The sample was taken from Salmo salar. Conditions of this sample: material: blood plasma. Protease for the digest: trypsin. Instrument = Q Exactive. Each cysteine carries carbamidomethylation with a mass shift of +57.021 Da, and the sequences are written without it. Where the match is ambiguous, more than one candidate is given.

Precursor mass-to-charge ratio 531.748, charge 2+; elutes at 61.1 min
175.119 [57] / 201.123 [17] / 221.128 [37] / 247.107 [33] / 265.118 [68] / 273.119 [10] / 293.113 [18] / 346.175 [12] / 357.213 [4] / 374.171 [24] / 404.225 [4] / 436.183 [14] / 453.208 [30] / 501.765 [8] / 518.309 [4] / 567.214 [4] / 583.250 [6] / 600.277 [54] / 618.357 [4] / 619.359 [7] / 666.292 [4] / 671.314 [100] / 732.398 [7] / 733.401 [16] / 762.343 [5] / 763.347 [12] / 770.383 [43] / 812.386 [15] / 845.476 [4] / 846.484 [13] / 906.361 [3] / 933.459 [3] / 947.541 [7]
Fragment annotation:
175.119 y1
453.208 y3
600.277 y4
671.314 y5
770.383 y6
293.113 b2
273.119 y2-17
436.183 y3-17
583.250 y4-17
374.171 b3-18
265.118 a2
Call: EYVAFYDR - secure, 99%
Modified residues: none
Theoretical neutral mass: 1061.4818 Da
Share of listed intensity explained: 66%
Backbone bonds with an ion: 5 of 7
Species: Salmo salar
Neutral mass: 1061.481 Da
Residues whose order the peaks leave open: E1-Y2, Y6-D7